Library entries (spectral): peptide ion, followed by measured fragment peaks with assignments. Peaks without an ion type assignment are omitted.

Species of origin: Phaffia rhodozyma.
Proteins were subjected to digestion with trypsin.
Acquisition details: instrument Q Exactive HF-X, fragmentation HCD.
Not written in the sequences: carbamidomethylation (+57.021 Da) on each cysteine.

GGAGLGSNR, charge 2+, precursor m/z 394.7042
115.050	61	b2
129.066	36	GA internal
143.118	81	GL-28 internal
158.092	26	a3
168.077	26	b3-18
171.113	47	GL internal
175.119	69	y1
186.087	117	b3
215.114	68	a4
225.097	12	b4-18
240.134	12	LGS-18 internal
242.150	26	AGL internal
243.109	166	b4
258.145	11	LGS internal
264.648	13	y5-18^2+
272.135	35	y2-17
273.653	39	y5^2+
289.162	21	y2
293.159	19	y6-18^2+
328.198	185	a5
338.182	11	b5-18
356.192	21	b5
357.188	22	y8-18^2+
359.167	11	y3-17
376.194	83	y3
385.698	55	precursor-18^2+
415.204	33	y4-18
416.188	45	y4-17
433.215	999	y4
528.292	12	y5-18
529.273	10	y5-17
546.299	211	y5
586.296	21	y6-17
603.320	460	y6
674.354	31	y7
Posterior probability: 99%

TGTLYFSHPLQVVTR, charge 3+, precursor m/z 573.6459
110.071	701	imm H
120.081	611	imm F
131.082	124	a2
136.076	201	imm Y
159.076	287	b2
175.119	143	y1
242.113	198	b3-18
260.124	214	b3
406.753	136	y7^2+
466.277	94	y8-18^2+
475.279	128	y8^2+
518.799	103	y9^2+
592.333	226	y10^2+
602.360	165	y5
673.864	491	y11^2+
730.406	157	y12^2+
812.498	999	y7
949.560	108	y8
1036.587	121	y9
Posterior probability: 99%

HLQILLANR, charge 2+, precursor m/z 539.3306
110.072	871	imm H
175.119	436	y1
223.155	750	a2
251.150	887	b2
361.198	251	b3-18
379.210	75	b3
473.281	84	y4
586.367	180	y5
699.451	331	y6
810.479	109	y7-17
827.510	999	y7
940.593	399	y8
Posterior probability: 99%

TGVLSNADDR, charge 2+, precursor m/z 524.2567
131.081	74	a2
141.066	34	b2-18
158.092	80	y1-17
159.076	458	b2
175.119	411	y1
230.150	78	a3
258.145	579	b3
290.146	406	y2
405.172	64	y3
476.210	82	y4
590.253	238	y5
659.273	41	y6-18
677.284	999	y6
772.356	59	y7-18
773.344	43	y7-17
790.368	974	y7
889.432	62	y8
946.459	62	y9
Posterior probability: 99%